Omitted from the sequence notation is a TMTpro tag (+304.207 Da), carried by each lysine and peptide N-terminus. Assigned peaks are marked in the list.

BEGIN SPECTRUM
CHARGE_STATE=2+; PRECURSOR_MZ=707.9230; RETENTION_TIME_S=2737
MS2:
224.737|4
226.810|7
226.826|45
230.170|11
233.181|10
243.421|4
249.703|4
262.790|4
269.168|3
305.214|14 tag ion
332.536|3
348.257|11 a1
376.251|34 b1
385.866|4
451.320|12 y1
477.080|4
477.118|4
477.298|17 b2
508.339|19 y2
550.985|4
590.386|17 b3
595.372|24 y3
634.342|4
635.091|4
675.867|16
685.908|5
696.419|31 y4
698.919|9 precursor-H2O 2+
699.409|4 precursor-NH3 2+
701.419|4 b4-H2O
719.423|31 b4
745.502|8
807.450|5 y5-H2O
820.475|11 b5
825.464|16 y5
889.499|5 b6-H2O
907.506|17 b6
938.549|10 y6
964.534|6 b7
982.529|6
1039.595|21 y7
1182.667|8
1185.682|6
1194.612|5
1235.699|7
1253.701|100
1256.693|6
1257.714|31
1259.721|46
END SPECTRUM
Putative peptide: ATLETSGK
Estimated confidence: very strong, 99%
Other contenders: n/a
Elemental formula: C49[13C]14H109N11[15N]4O20
Share of listed intensity explained: 47%
Bond coverage: 7 of 7
Organism: Bdellovibrio bacteriovorus

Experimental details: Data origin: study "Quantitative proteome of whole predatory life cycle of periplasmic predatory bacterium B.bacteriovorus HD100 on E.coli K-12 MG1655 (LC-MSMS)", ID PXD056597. The sample under study is from Bdellovibrio bacteriovorus HD100. Conditions of this sample: strain: HD100 and K-12 MG1655; material: cell pellet; genotype: wild type; medium: Ca/HEPES buffer. The proteins underwent trypsin digestion. Mass spectrometer: Orbitrap Fusion Lumos.